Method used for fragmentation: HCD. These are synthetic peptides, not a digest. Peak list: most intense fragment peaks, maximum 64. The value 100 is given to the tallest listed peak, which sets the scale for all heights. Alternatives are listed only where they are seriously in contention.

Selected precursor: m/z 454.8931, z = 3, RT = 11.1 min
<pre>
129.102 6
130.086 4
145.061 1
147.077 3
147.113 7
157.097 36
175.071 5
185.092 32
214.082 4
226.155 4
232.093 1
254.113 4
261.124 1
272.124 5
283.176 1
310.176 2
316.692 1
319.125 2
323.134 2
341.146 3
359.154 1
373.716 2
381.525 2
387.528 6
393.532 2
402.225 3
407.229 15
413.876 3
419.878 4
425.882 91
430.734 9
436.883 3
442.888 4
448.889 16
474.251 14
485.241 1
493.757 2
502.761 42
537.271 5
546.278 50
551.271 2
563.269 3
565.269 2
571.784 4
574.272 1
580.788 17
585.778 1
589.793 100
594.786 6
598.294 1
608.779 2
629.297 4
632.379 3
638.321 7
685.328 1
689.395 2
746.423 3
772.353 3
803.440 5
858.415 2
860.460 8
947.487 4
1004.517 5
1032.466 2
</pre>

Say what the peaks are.
mz,ion
147.113,y1 +K
310.176,y2 +Y
407.229,y3 +P
632.379,y5 +PK
316.692,y5++
689.395,y6 +G
746.423,y7 +G
373.716,y7++
803.440,y8 +G
402.225,y8++
860.460,y9 +G
430.734,y9++
947.487,y10 +S
474.251,y10++
1004.517,y11 +G
502.761,y11++
546.278,y12++ +S
589.793,y13++ +S
393.532,y13+++
638.321,y14++ +P
425.882,y14+++
185.092,b2 +SP
272.124,b3 +S
359.154,b4 +S
608.779,b14++
129.102,y1-H2O
130.086,y1-NH3
147.077,y2-NH3++
493.757,y11-H2O++
537.271,y12-H2O++
580.788,y13-H2O++
254.113,b3-H2O
341.146,b4-H2O
157.097,a2
448.889,precursor-H2O+++
145.061,int. SG
175.071,int. SS
214.082,int. SSG-H2O
226.155,int. PK
232.093,int. SSG
261.124,int. PY
283.176,int. GPK
319.125,int. SSGS

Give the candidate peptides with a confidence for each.
1) SPSSGSGGGGPKPYK (almost certain)